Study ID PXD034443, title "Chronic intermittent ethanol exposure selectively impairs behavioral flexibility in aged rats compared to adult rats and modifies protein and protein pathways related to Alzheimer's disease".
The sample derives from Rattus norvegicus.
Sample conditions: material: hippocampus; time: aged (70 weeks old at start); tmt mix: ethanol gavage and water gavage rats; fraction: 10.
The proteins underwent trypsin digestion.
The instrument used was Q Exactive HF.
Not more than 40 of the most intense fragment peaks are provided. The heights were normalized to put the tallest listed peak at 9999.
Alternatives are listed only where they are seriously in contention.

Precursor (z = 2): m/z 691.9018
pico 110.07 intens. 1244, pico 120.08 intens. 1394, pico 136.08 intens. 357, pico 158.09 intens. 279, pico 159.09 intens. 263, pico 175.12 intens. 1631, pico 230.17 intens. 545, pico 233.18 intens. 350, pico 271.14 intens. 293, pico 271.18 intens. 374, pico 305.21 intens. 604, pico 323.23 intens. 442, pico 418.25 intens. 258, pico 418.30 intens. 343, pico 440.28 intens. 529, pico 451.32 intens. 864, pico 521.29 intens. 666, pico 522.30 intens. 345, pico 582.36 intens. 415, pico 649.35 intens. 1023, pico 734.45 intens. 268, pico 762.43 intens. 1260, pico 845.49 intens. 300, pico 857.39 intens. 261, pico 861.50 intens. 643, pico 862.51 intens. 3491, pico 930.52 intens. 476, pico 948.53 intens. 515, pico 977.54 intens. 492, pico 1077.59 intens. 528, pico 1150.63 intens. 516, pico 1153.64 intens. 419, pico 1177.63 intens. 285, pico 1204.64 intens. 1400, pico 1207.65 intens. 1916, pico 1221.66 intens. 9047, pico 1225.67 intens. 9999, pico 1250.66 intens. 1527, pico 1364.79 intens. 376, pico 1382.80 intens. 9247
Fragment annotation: 175.12 -> y1; 522.30 -> y4; 862.51 -> y7; 977.54 -> y8; 521.29 -> b2; 649.35 -> b3; 762.43 -> b4; 861.50 -> b5; 948.53 -> b6; 158.09 -> y1-NH3; 271.18 -> y2-NH3; 418.25 -> y3-NH3; 845.49 -> y7-NH3; 930.52 -> b6-H2O; 1077.59 -> b7-H2O; 1382.80 -> precursor; 120.08 -> Imm-F; 305.21 -> intact tag
Candidate: [TMTpro]-TDQLVSFLR
ID confidence: secure
Modified residues: a TMTpro tag on the N-terminus
Formula: C56[13C]7H104N14[15N]2O18
Theoretical neutral mass: 1381.7890 Da
Mass error: +0.0 ppm
From protein: Protein phosphatase 6, regulatory subunit 1 (Ppp6r1, A0ABK0LTU6)
Residues: 163-171
Protein's organism: Rattus norvegicus
Precursor neutral mass: 1381.789 Da
Order taken from the database: F7-L8